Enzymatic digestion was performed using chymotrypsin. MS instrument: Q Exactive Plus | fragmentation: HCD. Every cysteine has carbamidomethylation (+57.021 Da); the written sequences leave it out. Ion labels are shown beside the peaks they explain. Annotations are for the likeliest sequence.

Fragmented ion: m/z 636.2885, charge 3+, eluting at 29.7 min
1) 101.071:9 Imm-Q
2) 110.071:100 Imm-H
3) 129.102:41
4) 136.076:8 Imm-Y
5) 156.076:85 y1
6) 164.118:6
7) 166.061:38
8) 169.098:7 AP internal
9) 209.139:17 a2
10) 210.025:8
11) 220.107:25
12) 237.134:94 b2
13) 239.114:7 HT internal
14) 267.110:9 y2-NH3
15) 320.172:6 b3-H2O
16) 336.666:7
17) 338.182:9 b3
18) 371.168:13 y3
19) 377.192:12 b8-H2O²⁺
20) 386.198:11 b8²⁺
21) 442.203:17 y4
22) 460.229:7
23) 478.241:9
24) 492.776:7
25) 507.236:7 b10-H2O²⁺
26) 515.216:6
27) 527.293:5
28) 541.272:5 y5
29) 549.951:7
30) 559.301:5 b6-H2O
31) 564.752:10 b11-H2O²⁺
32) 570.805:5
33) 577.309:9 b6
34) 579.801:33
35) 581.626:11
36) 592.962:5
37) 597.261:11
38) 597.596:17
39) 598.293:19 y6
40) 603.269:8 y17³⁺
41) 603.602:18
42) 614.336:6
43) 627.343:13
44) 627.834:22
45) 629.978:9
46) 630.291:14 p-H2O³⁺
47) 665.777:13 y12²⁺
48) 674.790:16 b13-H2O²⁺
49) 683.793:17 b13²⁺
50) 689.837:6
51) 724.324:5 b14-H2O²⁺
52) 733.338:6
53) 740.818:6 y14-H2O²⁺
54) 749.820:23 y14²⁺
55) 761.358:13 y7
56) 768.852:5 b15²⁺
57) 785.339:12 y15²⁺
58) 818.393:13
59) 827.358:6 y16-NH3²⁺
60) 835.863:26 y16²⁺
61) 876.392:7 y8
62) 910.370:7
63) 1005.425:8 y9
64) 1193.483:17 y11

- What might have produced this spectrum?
  VHTAPAHGMEDYGVASQH, 99%